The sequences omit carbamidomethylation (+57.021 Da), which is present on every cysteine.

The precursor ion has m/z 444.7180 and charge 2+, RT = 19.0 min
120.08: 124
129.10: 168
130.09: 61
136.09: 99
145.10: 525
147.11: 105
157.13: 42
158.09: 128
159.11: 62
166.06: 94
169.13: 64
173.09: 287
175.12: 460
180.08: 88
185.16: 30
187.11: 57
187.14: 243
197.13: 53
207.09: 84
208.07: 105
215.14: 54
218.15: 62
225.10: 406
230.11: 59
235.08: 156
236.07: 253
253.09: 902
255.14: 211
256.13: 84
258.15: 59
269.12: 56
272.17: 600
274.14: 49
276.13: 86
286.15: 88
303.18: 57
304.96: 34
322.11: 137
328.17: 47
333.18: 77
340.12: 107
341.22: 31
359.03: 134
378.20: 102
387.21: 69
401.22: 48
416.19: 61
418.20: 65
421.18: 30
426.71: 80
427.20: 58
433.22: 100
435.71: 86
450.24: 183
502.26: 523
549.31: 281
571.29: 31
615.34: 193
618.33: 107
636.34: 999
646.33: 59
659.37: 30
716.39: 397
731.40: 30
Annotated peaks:
immonium F 120.08
y1-NH3 158.09
internal-SV-CO 159.11
y1 175.12
internal-SV 187.11
a2 225.10
b2-H2O 235.08
b2 253.09
internal-FQ 276.13
y2-NH3 286.15
y2 303.18
b3-H2O 322.11
b3 340.12
y6-H2O²⁺ 378.20
y6²⁺ 387.21
b4-H2O 421.18
y3-NH3 433.22
precursor-H2O²⁺ 435.71
y3 450.24
y4 549.31
y5-H2O 618.33
y5 636.34
Matches:
1. DHSVFQR (prob. 99%)
Molecular formula: C38H57N13O12
Precursor mass error: -4.0 ppm
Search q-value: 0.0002
Observed mass: 887.421 Da
Order not fixed by the main ion series: none

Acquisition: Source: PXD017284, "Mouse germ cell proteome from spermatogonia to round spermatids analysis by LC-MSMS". Taxonomy: Mus musculus. Sample details: material: male germ cells; time: round spermatids; fraction: fraction 1. Digestion was done with trypsin. Instrument: Q Exactive HF; fragmentation: HCD.